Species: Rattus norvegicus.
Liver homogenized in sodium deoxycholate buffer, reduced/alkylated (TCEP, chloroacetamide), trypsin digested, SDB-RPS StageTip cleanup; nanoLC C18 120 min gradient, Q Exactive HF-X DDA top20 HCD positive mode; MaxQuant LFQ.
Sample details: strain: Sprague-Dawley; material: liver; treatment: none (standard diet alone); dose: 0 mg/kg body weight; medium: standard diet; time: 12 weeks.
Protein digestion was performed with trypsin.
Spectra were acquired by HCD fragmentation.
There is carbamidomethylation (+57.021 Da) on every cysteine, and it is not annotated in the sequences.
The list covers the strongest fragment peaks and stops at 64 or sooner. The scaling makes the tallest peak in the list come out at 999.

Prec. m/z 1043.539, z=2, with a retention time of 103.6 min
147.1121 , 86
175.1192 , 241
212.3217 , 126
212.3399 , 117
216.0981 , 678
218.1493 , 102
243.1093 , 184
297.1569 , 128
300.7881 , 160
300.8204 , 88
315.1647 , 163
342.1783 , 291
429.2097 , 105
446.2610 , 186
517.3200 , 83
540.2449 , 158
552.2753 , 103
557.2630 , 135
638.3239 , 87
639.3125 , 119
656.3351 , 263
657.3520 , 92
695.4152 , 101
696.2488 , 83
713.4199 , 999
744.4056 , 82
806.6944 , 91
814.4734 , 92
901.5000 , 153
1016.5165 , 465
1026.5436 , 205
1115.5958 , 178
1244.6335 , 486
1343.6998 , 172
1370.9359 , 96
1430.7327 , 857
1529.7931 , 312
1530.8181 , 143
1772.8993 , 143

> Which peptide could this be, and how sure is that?
SQVGGQVSVEVDSTPGIDLAK [99%]

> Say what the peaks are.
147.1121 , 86 [y1]
175.1192 , 241 [?]
212.3217 , 126 [?]
212.3399 , 117 [?]
216.0981 , 678 [b2]
218.1493 , 102 [y2]
243.1093 , 184 [int GGQ]
297.1569 , 128 [b3-H2O]
300.7881 , 160 [?]
300.8204 , 88 [?]
315.1647 , 163 [b3]
342.1783 , 291 [int QVGG]
429.2097 , 105 [b5]
446.2610 , 186 [y4]
517.3200 , 83 [?]
540.2449 , 158 [b6-NH3]
552.2753 , 103 [?]
557.2630 , 135 [b6]
638.3239 , 87 [b7-H2O]
639.3125 , 119 [b7-NH3]
656.3351 , 263 [b7]
657.3520 , 92 [?]
695.4152 , 101 [y7-H2O]
696.2488 , 83 [?]
713.4199 , 999 [y7]
744.4056 , 82 [?]
806.6944 , 91 [?]
814.4734 , 92 [y8]
901.5000 , 153 [y9]
1016.5165 , 465 [y10]
1026.5436 , 205 [?]
1115.5958 , 178 [y11]
1244.6335 , 486 [y12]
1343.6998 , 172 [y13]
1370.9359 , 96 [?]
1430.7327 , 857 [y14]
1529.7931 , 312 [y15]
1530.8181 , 143 [?]
1772.8993 , 143 [?]

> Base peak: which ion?
The peak at m/z 713.4199 belongs to y7, i.e. the last 7 residues (PGIDLAK), charge 1+.

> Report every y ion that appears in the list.
y1, y2, y4, y7, y8, y9, y10, y11, y12, y13, y14 and y15.